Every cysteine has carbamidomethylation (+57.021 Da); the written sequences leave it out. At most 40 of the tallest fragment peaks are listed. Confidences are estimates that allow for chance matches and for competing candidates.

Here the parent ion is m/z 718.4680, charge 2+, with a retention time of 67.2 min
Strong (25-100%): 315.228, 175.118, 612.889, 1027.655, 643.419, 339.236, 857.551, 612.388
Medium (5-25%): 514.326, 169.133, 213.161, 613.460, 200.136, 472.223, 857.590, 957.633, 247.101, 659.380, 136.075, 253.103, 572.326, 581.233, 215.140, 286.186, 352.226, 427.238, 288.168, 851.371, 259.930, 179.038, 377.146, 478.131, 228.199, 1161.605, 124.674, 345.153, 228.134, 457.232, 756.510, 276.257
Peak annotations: 175.118: y(1)+ | 1027.655: y(9)+ | 643.419: y(5)+ | 857.551: y(7)+ | 612.388: y(11)++ | 514.326: y(9)++ | 213.161: b(2)+ | 286.186: y(2)-NH3+ | 756.510: y(6)+
Sequence: LVPVAVTLNLLKR (confidence 0.99)
Molecular formula: C67H122N18O16 | Calculated monoisotopic mass: 1434.9286 Da | Precursor mass error: -5.0 ppm | Intensity explained: 30% | Precursor neutral mass: 1434.921 Da | Order taken from the database: L1-V2, P3-V4, A5-V6, N9-K12

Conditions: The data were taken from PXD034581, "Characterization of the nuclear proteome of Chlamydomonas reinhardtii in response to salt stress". Sample origin: Chlamydomonas reinhardtii. Sample details: strain: CC-503 cw92 mt+; material: cells; extract: nuclear proteins; medium: TAP medium; time: 24 h. Digestion enzyme: trypsin. Analysis was carried out on maXis.